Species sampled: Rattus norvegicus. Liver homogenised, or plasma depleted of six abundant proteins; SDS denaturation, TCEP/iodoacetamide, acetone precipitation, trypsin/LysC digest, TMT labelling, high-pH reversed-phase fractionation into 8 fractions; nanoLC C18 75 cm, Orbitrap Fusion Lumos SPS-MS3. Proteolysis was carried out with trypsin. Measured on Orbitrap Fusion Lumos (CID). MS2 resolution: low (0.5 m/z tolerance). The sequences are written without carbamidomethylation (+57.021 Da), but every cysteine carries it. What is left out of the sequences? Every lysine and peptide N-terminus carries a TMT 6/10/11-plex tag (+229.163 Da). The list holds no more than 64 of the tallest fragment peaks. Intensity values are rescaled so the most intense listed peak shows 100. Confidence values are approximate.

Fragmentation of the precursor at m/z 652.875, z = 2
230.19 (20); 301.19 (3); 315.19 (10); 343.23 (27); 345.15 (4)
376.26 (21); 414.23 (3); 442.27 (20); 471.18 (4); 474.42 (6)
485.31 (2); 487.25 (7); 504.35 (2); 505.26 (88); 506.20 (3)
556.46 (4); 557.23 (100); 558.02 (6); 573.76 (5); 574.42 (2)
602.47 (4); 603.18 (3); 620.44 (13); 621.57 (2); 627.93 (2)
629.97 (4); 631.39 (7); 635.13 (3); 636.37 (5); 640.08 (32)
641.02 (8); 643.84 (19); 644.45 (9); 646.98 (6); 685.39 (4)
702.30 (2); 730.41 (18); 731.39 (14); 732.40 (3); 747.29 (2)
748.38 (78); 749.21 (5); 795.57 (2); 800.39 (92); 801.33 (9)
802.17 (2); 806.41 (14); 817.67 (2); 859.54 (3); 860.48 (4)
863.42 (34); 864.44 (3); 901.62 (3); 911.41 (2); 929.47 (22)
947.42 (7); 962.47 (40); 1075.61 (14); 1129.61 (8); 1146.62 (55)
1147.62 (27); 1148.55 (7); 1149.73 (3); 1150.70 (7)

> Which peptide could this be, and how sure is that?
- LVDQDEK, probability 0.99

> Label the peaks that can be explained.
* 315.19 = a1
* 343.23 = b1
* 376.26 = y1
* 414.23 = a2
* 442.27 = b2
* 487.25 = y2-18
* 505.26 = y2
* 506.20 = y2 M+1
* 557.23 = b3
* 620.44 = y3
* 621.57 = y3 M+1
* 643.84 = p-18^2
* 685.39 = b4
* 730.41 = y4-18
* 748.38 = y4
* 749.21 = y4 M+1
* 800.39 = b5
* 801.33 = b5 M+1
* 863.42 = y5
* 864.44 = y5 M+1
* 911.41 = b6-18
* 929.47 = b6
* 962.47 = y6

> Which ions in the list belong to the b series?
b1, b2, b3, b4, b5 and b6.

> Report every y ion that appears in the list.
y1, y2, y3, y4, y5 and y6.

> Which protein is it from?
Complement factor I (Cfi, Q9WUW3), residues 134 to 140.

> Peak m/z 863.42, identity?
For m/z 863.42, the assignment is y5: the last 5 residues (DQDEK), charge 1+.